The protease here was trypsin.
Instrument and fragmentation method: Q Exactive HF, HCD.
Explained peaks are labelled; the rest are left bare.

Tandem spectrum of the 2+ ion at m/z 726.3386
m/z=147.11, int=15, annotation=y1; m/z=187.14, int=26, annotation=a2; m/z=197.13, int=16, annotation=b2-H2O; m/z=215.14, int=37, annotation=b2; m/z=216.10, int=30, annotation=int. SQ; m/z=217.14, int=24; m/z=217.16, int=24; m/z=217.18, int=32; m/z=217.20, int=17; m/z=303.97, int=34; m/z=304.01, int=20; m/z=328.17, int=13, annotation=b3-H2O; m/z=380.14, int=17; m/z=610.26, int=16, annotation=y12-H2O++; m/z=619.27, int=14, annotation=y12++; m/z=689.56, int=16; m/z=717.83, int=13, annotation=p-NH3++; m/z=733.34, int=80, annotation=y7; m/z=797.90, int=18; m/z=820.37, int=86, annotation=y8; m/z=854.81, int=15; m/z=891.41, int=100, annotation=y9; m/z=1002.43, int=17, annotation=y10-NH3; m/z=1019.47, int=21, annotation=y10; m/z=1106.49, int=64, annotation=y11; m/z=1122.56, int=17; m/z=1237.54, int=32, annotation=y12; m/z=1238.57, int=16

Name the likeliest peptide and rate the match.
LTMSQASPEASSDK (prob. 0.99)

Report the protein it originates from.
Protein-arginine deiminase (PADI2, A0ABI0NS39), residues 79 to 92.

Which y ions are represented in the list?
y1, y7, y8, y9, y10, y11 and y12.

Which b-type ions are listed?
b2.

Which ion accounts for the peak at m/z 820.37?
m/z: 820.37 | Ion: y8 | Description: the last 8 residues (SPEASSDK), charge 1+